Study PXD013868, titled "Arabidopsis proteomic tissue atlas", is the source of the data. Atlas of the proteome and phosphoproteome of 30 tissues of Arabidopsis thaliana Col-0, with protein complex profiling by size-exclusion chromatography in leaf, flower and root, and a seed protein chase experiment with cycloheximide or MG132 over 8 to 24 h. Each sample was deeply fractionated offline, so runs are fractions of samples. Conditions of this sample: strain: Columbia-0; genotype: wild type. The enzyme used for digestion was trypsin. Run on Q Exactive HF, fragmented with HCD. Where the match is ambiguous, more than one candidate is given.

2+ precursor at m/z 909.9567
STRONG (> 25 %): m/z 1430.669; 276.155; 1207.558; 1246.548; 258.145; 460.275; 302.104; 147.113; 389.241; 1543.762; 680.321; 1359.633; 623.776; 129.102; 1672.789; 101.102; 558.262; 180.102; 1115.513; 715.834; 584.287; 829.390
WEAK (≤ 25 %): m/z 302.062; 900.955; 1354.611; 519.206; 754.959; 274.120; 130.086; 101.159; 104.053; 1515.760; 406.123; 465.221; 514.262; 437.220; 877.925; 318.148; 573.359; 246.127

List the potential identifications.
* VREEWESQAMLAIEK | 99%

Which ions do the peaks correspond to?
immonium M = 104.053, y_1-H2O = 129.102, y_1-NH3 = 130.086, y_1 = 147.113, y_2-H2O = 258.145, y_2 = 276.155, y_3 = 389.241, y_4 = 460.275, b_4 = 514.262, b_9 2+ = 558.262, y_5 = 573.359, b_10 2+ = 623.776, b_11 2+ = 680.321, b_12 2+ = 715.834, b_6 = 829.390, prec-H2O 2+ = 900.955, b_9 = 1115.513, b_10 = 1246.548, b_11 = 1359.633, b_12 = 1430.669, a_13 = 1515.760, b_13 = 1543.762, b_14 = 1672.789